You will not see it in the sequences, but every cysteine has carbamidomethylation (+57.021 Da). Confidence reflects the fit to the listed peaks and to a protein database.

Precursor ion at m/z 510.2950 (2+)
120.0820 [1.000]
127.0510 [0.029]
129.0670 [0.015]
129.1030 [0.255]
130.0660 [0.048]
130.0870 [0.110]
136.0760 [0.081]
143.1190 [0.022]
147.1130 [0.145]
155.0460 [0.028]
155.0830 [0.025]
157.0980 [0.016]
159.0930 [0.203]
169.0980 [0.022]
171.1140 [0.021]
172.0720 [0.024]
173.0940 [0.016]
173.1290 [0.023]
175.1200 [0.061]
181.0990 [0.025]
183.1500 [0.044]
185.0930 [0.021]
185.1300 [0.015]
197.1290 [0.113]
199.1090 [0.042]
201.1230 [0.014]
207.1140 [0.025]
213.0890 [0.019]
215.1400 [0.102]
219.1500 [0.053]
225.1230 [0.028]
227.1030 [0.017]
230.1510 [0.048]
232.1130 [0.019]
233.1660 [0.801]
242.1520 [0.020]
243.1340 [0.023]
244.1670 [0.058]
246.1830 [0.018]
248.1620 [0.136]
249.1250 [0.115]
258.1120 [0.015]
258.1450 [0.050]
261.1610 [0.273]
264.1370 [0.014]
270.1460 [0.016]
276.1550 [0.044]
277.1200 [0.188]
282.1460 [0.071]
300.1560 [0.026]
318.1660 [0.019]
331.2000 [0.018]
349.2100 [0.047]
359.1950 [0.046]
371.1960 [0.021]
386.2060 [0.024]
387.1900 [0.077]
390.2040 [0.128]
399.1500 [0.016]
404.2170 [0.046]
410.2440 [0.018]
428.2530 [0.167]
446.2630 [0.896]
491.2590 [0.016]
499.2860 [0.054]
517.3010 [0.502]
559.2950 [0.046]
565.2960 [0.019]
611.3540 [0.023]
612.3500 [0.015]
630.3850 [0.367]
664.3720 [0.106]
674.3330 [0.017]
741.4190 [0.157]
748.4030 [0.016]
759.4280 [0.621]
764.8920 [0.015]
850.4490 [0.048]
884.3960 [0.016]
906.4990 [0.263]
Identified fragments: y1 147.1130, y2 248.1620, y3 349.2100, y4 446.2630, y5 517.3010, y6 630.3850, y7 759.4280, y8 906.4990, b2 261.1610, b3 390.2040, y1-H2O 129.1030, y1-NH3 130.0870, y2-H2O 230.1510, y3-H2O 331.2000, y4-H2O 428.2530, y5-H2O 499.2860, y7-H2O 741.4190, a2 233.1660, AP internal 169.0980, PT-CO internal 171.1140, PT-H2O internal 181.0990, IA internal 185.1300, PT internal 199.1090, EI-CO internal 215.1400, EI-H2O internal 225.1230, EI internal 243.1340, FE-CO internal 249.1250, APT internal 270.1460, FE internal 277.1200, PTT-H2O internal 282.1460, PTT internal 300.1560, APTT internal 371.1960, immonium F 120.0820
Peptide: IFEIAPTTK
Confidence in the match: very high, 99%
Runners-up: none
Molecular formula: C48H78N10O14 | Mass error: +5.4 ppm | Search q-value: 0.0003 | Protein's organism: Arabidopsis thaliana | Order taken from the database: none

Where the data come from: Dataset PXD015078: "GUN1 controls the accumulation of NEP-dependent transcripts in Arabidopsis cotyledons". Derived from Arabidopsis thaliana. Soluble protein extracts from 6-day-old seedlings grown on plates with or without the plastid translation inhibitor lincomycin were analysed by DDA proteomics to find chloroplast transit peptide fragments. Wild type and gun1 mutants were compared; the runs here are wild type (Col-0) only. The sample: strain: Col-0; genotype: wild type; material: seedlings (cotyledons); treatment: none (no lincomycin); time: 6 days after sowing; extract: soluble protein fraction. Proteins were subjected to digestion with trypsin. MS instrument: Q Exactive.